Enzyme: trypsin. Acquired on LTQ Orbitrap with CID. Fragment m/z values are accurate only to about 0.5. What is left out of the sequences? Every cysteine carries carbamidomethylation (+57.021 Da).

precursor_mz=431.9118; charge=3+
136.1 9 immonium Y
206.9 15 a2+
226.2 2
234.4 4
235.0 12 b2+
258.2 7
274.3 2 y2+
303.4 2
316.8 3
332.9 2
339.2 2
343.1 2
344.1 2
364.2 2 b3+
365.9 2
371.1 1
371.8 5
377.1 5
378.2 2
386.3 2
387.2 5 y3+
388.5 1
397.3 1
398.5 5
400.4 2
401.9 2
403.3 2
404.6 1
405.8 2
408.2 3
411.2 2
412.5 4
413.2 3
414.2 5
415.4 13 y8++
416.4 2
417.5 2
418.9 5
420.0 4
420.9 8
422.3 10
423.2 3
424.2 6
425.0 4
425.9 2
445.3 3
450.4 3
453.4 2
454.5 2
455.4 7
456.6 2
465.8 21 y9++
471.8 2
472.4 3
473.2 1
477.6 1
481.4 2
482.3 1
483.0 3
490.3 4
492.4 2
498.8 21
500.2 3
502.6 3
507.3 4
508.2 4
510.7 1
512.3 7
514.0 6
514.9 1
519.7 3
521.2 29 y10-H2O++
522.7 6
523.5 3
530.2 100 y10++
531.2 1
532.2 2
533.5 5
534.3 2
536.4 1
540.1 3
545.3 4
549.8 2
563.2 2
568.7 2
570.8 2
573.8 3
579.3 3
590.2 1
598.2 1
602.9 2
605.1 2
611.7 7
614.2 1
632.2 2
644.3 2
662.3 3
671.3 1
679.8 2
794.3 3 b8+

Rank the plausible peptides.
AYETGKGSIIVR, 99%

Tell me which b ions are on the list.
b2, b3 and b8.

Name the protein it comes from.
DNA gyrase subunit A (gyrA, A0A2T5IIJ2), residues 237 to 248.

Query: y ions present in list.
y2, y3, y8, y9 and y10.

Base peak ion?
The peak at m/z 530.2 is y10++: the last 10 residues (ETGKGSIIVR), charge 2+.